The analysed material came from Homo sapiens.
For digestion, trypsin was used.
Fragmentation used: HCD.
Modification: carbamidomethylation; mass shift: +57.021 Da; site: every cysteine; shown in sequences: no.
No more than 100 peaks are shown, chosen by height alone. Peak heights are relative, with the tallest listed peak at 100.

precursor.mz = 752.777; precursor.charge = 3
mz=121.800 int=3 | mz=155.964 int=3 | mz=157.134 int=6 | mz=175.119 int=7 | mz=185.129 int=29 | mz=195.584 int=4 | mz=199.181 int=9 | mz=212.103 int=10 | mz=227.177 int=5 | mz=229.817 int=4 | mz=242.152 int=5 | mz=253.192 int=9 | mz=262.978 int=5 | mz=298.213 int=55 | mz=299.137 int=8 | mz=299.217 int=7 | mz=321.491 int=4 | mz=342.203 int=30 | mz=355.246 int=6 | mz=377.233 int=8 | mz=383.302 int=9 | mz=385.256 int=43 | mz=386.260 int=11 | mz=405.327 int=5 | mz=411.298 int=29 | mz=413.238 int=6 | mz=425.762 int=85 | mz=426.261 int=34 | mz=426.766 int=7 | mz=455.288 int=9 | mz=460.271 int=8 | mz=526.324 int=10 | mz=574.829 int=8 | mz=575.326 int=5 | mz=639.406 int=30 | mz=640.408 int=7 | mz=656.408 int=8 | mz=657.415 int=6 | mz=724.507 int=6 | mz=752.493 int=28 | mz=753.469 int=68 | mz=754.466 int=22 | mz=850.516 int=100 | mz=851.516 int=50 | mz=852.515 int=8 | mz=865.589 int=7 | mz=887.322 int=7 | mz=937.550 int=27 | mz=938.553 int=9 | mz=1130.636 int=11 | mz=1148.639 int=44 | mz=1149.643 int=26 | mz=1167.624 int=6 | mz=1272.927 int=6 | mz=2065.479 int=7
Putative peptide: IALLLDLLQNPNSPPTGIPLR selected as M+1, probability 90%
Modified residues: none | Formula: C103H175N27O29 | Monoisotopic mass: 2254.3049 Da | Explained intensity: 79% | Backbone bonds with an ion: 12 of 20 | Taxon: Homo sapiens | Neutral mass: 2255.309 Da (M+1 peak)
Annotation: 850.516 y8, 425.762 y8++, 298.213 b3, 851.516 y8 iso1, 1148.639 y11, 385.256 y3, 426.261 y8++ iso1, 639.406 b6, 342.203 int LLD, 185.129 b2, 411.298 b4, 937.550 y9, 1149.643 y11 iso1, 1130.636 y11-H2O, 386.260 y3 iso1, 212.103 int NP, 938.553 y9 iso1, 383.302 a4, 199.181 int LL-CO, 455.288 int LLLD, 656.408 y6, 460.271 y9-H2O++, 377.233 y7++, 574.829 y11++, 852.515 y8 iso2, 299.137 int PNS, 865.589 b8, 299.217 b3 iso1, 175.119 y1, 640.408 b6 iso1, 426.766 y8++ iso2, 657.415 y6 iso1, 157.134 a2, 575.326 y11++ iso1, 242.152 int LQ, 227.177 int LL